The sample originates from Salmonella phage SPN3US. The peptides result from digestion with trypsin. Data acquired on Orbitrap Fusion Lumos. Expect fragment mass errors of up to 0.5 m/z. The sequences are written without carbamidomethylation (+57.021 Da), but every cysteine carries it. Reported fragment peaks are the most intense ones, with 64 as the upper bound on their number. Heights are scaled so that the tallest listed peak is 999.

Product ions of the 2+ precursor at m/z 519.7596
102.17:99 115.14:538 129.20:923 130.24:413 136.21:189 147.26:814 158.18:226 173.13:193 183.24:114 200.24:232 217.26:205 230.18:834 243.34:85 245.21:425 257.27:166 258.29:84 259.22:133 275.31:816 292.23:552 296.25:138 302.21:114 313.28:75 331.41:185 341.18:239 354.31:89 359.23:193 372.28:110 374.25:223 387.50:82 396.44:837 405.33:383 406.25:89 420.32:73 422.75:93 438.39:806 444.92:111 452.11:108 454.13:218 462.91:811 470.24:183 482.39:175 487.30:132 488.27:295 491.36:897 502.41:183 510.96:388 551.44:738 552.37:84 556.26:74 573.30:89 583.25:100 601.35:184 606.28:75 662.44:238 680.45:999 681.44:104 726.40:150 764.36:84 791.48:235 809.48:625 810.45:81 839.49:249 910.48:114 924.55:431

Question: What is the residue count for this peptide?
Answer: A total of 9 residues.

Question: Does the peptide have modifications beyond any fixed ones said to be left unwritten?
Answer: No, there is none to report.

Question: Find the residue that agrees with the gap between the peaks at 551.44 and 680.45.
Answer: The spacing of 129.01 matches glutamate (E), whose residue mass is 129.04.

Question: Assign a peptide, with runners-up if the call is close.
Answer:
  GGDEELYKK - secure, 99%

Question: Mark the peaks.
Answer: b2 at 115.14 | y1-18 at 129.20 | immonium Y at 136.21 | y1 at 147.26 | b3 at 230.18 | y2-18 at 257.27 | y2 at 275.31 | b4-18 at 341.18 | b4 at 359.23 | y6^2 at 405.33 | y3-18 at 420.32 | y3 at 438.39 | y7^2 at 462.91 | b5-18 at 470.24 | b5 at 488.27 | y8^2 at 491.36 | prec-18^2 at 510.96 | y4 at 551.44 | y4 13C at 552.37 | a6 at 573.30 | b6-18 at 583.25 | b6 at 601.35 | y5-18 at 662.44 | y5 at 680.45 | y5 13C at 681.44 | b7 at 764.36 | y6-18 at 791.48 | y6 at 809.48 | y6 13C at 810.45 | y7 at 924.55